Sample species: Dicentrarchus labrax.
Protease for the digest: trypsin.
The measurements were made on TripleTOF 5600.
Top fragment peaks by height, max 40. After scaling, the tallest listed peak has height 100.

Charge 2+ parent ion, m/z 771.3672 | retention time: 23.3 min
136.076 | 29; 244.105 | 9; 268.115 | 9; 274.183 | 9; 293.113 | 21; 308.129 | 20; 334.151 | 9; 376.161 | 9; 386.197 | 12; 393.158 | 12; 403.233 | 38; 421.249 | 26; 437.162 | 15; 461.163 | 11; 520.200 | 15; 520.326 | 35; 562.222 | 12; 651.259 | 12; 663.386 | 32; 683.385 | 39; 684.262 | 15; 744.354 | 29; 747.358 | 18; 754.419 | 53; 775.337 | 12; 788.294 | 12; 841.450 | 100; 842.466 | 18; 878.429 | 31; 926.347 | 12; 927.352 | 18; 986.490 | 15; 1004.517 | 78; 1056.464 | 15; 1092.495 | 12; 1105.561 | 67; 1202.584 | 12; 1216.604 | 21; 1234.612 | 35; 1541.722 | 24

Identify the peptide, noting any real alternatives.
SGYETYSAYVFVR (prob. 99%)

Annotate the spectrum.
  274.183 y2
  421.249 y3
  520.326 y4
  683.385 y5
  754.419 y6
  841.450 y7
  1004.517 y8
  1105.561 y9
  1234.612 y10
  308.129 b3
  437.162 b4
  788.294 b7
  986.490 y8-H2O
  1216.604 y10-H2O
  520.200 b5-H2O
  1541.722 precursor
  293.113 int(YE)
  136.076 imm Y

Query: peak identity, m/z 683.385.
m/z 683.385, ion y5, the last 5 residues (YVFVR), charge 1+.

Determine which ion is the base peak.
For m/z 841.450, the assignment is y7: the last 7 residues (SAYVFVR), charge 1+.

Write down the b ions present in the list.
b3, b4 and b7.

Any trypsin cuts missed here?
Missed cleavages: none.